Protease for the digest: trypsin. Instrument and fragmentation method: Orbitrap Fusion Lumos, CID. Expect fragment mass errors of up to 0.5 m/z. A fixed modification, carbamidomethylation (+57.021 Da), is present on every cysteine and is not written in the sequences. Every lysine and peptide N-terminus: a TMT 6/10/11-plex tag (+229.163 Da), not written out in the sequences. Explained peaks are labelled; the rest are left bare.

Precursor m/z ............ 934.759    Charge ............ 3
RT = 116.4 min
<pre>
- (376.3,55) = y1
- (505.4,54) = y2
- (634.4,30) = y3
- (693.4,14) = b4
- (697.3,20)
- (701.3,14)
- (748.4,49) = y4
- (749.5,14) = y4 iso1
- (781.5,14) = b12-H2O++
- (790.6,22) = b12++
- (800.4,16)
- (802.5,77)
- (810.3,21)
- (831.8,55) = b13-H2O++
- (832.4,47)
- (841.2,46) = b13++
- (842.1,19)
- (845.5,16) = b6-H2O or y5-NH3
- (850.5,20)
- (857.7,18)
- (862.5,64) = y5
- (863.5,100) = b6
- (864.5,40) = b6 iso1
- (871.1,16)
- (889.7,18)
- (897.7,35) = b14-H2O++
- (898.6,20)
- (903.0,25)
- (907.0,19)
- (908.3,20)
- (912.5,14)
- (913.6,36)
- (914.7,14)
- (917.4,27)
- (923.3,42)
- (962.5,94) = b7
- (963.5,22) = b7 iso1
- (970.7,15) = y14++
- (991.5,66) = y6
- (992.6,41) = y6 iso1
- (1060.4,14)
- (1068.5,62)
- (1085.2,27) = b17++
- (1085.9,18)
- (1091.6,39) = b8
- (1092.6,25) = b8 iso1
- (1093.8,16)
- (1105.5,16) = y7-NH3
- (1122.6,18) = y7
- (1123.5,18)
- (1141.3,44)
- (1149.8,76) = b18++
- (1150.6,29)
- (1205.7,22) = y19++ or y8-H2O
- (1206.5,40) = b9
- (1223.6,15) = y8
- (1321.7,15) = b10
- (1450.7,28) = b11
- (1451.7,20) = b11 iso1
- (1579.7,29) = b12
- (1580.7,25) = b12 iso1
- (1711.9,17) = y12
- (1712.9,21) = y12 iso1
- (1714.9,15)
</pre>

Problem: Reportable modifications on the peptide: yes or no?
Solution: No, nothing to report.

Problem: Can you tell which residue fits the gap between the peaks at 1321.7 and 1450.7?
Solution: The gap is 129.0, which matches glutamate (E), residue mass 129.0.

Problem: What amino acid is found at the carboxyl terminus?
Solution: It is lysine (K).

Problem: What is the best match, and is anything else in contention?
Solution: YQGDGIVEDDEETMENNEEK
Reliability: secure, 99%